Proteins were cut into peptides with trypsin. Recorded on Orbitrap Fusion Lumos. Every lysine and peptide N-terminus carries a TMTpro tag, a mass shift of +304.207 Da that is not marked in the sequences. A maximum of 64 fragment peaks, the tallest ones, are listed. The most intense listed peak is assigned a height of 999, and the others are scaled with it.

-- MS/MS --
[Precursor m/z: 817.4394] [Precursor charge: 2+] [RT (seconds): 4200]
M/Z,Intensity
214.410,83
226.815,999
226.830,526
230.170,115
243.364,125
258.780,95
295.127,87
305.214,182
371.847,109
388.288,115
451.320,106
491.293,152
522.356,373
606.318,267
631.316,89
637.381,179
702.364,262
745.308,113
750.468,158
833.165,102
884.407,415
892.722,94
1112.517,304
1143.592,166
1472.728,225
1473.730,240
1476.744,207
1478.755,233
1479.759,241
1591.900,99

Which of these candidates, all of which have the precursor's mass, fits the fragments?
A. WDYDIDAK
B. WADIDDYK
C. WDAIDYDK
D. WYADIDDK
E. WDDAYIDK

A; WDYDIDAK. In terms of matched b and y ions, the counts are 9 for A, 3 for B, 4 for C, 3 for D and 4 for E.

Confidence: 99%
Peak annotations: intact tag 305.214 | y1 451.320 | b1 491.293 | y2 522.356 | b2 606.318 | y3 637.381 | y4 750.468 | b4 884.407 | b6 1112.517 | y7 1143.592